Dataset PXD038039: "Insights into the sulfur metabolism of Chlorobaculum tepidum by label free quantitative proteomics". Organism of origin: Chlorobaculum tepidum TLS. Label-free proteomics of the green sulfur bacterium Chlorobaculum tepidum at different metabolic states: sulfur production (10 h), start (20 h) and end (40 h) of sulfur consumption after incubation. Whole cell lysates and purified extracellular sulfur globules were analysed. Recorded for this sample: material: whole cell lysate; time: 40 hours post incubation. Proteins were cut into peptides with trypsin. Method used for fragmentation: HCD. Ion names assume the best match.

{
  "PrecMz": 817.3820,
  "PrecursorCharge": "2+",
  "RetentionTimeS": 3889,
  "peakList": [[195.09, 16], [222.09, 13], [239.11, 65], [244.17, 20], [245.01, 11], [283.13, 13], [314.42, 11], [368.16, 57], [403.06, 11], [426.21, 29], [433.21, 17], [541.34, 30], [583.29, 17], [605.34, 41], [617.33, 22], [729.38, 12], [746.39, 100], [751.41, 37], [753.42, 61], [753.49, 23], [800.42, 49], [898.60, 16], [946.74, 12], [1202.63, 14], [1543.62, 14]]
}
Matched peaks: 239.11 (b2) | 244.17 (y2) | 368.16 (b3) | 729.38 (y7-CH4SO)
Best hit: THEAM(+15.99)AALAETM(+15.99)TPK, low, 60%
Observed mass: 1632.749 Da